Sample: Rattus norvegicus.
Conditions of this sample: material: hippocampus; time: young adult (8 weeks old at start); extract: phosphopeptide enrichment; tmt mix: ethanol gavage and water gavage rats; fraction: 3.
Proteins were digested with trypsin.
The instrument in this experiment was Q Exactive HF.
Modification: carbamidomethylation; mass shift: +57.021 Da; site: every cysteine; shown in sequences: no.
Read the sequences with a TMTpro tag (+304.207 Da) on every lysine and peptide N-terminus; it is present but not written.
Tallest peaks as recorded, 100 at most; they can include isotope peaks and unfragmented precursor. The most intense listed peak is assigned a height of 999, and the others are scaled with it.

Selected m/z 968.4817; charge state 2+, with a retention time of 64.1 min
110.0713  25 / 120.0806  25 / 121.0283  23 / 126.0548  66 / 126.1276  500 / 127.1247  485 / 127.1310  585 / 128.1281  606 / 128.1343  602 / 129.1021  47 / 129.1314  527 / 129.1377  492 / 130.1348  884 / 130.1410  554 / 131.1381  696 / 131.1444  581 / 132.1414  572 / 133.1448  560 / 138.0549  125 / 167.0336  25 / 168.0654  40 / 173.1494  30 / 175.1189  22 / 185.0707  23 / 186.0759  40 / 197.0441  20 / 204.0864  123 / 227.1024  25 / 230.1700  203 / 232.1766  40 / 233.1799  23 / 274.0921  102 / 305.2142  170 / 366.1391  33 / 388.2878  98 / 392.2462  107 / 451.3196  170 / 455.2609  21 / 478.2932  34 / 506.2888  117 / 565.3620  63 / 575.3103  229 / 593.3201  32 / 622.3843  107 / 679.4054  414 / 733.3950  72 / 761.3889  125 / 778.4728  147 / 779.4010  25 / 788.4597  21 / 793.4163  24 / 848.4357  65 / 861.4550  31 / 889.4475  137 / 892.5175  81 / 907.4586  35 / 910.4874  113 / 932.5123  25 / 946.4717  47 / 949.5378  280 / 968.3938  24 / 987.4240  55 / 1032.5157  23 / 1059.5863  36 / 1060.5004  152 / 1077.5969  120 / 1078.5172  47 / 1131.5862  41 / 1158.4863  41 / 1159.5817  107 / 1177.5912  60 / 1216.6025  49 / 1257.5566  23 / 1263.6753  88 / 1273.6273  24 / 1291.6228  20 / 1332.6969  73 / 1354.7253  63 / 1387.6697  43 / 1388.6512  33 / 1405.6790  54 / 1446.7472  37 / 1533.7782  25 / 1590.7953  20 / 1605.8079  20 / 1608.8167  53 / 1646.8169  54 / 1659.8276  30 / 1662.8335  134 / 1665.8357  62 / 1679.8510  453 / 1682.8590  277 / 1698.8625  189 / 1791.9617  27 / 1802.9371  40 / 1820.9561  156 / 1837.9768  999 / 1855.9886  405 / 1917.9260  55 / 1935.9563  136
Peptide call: SNS(+79.97)WQGNVGGNK
Estimated probability: 99%
Modified residues: phosphorylation on S3; Chemical formula: C67[13C]14H129N20[15N]4O28P; Calculated mass: 1934.9497 Da; Precursor mass error: -0.4 ppm
Annotated peaks: 126.1276 reporter, 127.1247 reporter, 127.1310 reporter, 128.1281 reporter, 128.1343 reporter, 129.1314 reporter, 129.1377 reporter, 130.1348 reporter, 130.1410 reporter, 131.1381 reporter, 131.1444 reporter, 132.1414 reporter, 133.1448 reporter, 305.2142 intact tag, 392.2462 b1, 451.3196 y1, 478.2932 a2, 506.2888 b2, 565.3620 y2, 575.3103 b3-H3PO4, 622.3843 y3, 679.4054 y4, 761.3889 b4-H3PO4, 778.4728 y5, 889.4475 b5-H3PO4, 892.5175 y6, 932.5123 y7-NH3, 946.4717 b6-H3PO4, 949.5378 y7, 987.4240 b5, 1077.5969 y8, 1158.4863 b7, 1159.5817 b8-H3PO4, 1216.6025 b9-H3PO4, 1257.5566 b8, 1263.6753 y9, 1273.6273 b10-H3PO4, 1332.6969 y10-H3PO4, 1387.6697 b11-H3PO4, 1446.7472 y11-H3PO4, 1935.9563 precursor